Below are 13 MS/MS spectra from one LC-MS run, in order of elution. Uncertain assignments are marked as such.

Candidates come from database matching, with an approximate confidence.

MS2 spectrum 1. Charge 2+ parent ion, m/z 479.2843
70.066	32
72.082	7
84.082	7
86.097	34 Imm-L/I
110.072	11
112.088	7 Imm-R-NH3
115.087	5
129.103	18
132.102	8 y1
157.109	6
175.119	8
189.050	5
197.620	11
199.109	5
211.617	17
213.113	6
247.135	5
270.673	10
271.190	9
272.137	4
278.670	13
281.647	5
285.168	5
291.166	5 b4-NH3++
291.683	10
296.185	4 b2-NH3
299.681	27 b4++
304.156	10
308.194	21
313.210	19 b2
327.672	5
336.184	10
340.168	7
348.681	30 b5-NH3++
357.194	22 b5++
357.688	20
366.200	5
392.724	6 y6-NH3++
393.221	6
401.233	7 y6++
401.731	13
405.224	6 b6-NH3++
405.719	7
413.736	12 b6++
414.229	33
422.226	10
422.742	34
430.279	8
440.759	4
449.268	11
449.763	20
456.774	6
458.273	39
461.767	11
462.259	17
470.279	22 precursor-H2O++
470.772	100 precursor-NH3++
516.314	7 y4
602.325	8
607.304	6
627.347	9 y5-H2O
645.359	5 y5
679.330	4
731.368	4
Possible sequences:
- RRERDLL, highly likely
Intensity explained: 39%
Neutral mass: 956.554 Da
Order taken from the database: none

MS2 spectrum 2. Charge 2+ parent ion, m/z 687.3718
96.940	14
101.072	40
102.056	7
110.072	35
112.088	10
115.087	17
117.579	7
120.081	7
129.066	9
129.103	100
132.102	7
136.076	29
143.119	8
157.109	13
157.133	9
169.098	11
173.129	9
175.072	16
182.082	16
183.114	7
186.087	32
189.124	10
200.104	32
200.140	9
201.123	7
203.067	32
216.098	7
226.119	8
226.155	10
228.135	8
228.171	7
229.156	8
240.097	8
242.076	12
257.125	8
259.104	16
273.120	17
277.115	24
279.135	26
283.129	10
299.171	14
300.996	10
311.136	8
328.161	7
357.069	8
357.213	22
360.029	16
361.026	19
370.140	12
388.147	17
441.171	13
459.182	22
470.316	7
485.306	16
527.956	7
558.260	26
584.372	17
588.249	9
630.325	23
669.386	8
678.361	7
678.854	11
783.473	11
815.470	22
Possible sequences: no confident match
Neutral mass: 1372.729 Da

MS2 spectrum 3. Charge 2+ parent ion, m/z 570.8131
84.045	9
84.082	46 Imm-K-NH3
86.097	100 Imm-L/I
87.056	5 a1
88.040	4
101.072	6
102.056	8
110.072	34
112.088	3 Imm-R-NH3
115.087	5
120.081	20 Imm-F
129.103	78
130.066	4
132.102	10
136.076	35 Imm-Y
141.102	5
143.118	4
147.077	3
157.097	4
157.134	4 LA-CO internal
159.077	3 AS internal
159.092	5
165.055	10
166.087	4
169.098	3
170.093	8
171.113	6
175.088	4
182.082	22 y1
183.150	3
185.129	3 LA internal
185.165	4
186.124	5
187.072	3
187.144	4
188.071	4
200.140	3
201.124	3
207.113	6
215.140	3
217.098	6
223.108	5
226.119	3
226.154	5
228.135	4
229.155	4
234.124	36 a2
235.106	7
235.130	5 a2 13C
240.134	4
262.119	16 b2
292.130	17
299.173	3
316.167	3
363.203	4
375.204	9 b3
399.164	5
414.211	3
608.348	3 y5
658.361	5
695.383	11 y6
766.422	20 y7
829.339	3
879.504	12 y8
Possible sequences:
- NFLASAARKY, highly likely
Intensity explained: 51%
Neutral mass: 1139.612 Da
Order taken from the database: N1-F2, A6-K9

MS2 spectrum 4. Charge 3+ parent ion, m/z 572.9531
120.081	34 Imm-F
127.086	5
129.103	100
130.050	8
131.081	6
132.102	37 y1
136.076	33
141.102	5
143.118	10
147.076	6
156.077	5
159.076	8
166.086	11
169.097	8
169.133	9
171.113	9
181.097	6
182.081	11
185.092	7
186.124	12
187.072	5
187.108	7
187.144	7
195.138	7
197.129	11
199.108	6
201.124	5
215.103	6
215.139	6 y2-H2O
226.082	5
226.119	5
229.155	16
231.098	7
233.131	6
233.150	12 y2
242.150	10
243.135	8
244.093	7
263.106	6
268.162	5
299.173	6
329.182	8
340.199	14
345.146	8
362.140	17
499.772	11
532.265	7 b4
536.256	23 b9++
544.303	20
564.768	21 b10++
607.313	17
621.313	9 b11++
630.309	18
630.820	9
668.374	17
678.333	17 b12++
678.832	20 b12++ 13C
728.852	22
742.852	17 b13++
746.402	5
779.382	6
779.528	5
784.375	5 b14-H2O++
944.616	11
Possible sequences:
- NRNFPGRNDGINETL, almost certain
Intensity explained: 26%
Neutral mass: 1715.837 Da
Order taken from the database: N1-F4, P5-D9

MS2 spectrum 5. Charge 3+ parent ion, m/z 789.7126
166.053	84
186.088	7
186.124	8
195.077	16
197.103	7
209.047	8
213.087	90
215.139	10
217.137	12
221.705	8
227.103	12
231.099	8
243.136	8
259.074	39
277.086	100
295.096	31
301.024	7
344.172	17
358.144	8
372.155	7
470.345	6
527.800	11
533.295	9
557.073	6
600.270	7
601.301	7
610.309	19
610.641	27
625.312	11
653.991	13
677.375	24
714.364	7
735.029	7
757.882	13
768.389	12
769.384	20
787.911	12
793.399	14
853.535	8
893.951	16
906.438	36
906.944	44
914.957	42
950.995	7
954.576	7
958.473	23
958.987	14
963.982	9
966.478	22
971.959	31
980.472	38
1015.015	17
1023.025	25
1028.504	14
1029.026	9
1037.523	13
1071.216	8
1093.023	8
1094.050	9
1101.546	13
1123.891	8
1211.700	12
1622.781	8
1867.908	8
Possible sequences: no peptide assigned
Neutral mass: 2366.116 Da

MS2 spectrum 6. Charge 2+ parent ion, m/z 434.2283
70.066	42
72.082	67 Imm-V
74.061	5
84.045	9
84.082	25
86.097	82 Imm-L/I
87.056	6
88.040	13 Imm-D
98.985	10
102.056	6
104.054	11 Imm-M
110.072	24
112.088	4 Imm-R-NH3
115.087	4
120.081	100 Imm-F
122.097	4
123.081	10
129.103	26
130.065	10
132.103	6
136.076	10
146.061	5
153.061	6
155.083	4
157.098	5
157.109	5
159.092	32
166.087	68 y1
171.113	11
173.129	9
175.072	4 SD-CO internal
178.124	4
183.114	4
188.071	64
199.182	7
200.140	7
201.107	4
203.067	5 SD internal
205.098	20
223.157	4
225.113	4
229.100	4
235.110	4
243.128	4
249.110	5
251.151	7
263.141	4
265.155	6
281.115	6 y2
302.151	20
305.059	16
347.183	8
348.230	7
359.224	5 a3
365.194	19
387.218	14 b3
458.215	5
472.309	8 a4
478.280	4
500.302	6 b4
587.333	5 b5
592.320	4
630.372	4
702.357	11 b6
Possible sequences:
- RMVISDF, less likely
Neutral mass: 866.442 Da

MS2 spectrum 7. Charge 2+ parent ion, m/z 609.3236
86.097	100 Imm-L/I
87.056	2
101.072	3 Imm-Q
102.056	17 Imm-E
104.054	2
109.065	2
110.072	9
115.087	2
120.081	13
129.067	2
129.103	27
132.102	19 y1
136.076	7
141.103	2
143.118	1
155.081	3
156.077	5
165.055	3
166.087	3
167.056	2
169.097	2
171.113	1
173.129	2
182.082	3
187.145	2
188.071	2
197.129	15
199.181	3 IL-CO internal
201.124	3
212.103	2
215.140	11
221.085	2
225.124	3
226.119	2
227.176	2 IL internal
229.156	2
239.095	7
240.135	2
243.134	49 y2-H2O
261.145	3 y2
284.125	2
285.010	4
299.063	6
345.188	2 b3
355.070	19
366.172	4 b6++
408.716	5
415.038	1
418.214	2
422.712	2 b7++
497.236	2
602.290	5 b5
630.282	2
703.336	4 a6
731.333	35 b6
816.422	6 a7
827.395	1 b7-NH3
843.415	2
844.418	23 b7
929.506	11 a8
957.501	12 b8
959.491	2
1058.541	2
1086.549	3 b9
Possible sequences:
- TSREQEILEL, highly likely
Intensity explained: 61%
Neutral mass: 1216.633 Da
Order taken from the database: T1-R3, E4-Q5

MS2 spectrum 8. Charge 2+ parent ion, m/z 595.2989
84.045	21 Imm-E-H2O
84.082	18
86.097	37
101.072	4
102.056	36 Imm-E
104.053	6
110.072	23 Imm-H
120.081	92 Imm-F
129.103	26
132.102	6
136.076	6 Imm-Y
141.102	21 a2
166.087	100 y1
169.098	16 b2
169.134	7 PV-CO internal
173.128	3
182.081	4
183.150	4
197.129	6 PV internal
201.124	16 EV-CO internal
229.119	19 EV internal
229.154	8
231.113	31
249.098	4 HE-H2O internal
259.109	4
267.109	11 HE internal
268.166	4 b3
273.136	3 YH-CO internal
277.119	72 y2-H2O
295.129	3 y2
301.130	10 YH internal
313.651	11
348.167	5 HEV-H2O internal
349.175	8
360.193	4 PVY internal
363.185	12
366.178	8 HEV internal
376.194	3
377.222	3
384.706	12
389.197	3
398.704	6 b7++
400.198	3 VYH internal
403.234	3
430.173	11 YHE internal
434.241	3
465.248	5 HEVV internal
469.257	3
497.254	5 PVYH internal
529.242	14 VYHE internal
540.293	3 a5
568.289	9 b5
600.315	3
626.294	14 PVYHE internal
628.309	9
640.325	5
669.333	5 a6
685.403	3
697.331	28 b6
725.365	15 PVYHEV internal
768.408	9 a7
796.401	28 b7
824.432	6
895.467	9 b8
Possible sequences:
- APVYHEVVEF, highly likely
Intensity explained: 74%
Neutral mass: 1188.583 Da
Order taken from the database: A1-P2, Y4-H5

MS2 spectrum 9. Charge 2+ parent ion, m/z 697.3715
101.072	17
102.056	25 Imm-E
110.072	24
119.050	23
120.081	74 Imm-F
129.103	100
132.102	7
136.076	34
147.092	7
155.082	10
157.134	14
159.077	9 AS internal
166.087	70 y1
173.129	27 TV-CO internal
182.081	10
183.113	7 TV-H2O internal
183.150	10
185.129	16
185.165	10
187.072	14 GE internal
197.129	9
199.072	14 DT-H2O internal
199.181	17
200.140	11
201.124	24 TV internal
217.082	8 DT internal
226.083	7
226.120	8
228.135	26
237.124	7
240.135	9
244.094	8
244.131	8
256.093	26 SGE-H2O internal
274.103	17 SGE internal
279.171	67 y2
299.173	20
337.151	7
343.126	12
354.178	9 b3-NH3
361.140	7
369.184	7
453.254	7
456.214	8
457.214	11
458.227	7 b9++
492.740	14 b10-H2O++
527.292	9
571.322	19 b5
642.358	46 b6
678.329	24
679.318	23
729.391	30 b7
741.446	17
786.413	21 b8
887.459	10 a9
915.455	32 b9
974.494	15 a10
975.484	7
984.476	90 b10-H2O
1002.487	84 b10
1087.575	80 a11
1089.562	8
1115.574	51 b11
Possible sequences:
- VRDTVASGESILF, almost certain
Intensity explained: 61%
Neutral mass: 1392.728 Da
Order taken from the database: V1-V5

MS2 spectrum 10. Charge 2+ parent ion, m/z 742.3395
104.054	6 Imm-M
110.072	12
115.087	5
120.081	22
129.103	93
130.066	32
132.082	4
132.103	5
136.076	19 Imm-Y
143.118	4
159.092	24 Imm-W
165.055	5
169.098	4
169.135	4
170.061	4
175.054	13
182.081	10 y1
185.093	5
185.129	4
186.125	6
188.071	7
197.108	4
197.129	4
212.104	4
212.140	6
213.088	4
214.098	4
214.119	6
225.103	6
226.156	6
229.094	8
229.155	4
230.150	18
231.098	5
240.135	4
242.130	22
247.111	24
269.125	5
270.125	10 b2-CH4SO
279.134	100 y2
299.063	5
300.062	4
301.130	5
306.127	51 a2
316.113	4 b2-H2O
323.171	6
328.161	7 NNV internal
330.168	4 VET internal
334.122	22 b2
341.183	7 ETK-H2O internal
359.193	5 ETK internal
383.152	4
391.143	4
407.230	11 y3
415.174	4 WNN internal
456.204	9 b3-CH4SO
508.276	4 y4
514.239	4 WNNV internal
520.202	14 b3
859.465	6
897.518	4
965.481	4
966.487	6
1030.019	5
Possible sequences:
- M(ox)WWNNVETKPY, highly likely
Intensity explained: 43%
Neutral mass: 1482.664 Da
Order taken from the database: M1-W2, N4-E7

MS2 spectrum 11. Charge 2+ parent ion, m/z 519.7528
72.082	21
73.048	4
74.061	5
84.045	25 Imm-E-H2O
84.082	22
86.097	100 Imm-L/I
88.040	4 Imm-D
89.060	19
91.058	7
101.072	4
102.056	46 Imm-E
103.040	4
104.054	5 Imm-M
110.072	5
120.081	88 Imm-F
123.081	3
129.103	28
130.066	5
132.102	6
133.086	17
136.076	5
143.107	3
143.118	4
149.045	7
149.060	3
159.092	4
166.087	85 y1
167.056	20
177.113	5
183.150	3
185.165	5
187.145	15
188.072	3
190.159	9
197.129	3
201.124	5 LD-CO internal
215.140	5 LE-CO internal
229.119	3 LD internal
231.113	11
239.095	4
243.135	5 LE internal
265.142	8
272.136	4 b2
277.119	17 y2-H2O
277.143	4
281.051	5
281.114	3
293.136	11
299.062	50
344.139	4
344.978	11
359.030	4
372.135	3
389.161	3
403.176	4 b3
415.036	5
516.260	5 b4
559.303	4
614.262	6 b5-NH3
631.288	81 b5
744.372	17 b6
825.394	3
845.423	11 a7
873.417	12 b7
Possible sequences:
- RDMLDLEF, highly likely
Intensity explained: 59%
Neutral mass: 1037.491 Da
Order taken from the database: R1-D2

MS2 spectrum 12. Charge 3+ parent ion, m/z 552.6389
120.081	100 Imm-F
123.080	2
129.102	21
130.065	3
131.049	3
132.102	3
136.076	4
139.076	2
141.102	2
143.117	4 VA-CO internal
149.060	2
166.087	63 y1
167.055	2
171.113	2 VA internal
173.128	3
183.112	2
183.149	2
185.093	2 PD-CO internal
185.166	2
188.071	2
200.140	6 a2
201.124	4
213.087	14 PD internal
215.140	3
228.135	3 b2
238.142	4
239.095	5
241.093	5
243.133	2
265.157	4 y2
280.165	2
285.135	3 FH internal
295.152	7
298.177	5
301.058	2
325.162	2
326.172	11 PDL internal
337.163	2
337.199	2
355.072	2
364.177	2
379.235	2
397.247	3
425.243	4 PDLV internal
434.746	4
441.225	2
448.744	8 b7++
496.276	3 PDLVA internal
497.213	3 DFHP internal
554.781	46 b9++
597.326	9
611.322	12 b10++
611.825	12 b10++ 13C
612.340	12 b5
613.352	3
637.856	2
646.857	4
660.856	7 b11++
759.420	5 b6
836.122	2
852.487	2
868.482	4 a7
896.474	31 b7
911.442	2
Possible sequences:
- NLIRDFHPDLVAVF, almost certain
Intensity explained: 72%
Neutral mass: 1654.895 Da
Order taken from the database: N1-L2, I3-D5, P8-D9

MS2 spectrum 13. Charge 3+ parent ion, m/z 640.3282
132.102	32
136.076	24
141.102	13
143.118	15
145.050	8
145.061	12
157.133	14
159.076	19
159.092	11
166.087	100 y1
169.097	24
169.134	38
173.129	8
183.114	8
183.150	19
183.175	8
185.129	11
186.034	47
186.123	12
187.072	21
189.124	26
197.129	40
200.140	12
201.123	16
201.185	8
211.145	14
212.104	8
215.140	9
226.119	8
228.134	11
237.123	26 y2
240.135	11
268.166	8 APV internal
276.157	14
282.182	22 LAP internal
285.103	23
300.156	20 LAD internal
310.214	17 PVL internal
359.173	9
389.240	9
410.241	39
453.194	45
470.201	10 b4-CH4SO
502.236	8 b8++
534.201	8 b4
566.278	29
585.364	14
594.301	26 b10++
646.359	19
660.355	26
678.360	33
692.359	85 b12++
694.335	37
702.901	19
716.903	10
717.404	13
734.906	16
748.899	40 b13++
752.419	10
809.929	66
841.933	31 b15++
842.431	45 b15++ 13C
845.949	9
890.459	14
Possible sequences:
- M(ox)RDDEIARLAPVLADAF, highly likely
Intensity explained: 32%
Neutral mass: 1917.963 Da
Order taken from the database: M1-D4, E5-R8, L9-A10, P11-V12, A14-D15

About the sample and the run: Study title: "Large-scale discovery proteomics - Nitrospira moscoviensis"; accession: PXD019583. The sample under study is from Nitrospira moscoviensis. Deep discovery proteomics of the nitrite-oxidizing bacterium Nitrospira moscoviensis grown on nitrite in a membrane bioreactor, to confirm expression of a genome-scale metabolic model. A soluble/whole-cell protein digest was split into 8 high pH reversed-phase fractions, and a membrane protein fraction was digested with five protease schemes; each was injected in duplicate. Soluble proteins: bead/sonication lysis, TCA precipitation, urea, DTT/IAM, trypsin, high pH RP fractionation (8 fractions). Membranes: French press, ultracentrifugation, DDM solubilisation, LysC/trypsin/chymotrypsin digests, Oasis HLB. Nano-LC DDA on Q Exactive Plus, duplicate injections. Conditions of this sample: strain: M-1; genome: NZ_CP011801.1; material: cells; medium: NOB mineral salts medium with nitrite; setting: membrane bioreactor, steady state; extract: membrane protein fraction (DDM solubilised). Peptides were generated by digestion with chymotrypsin.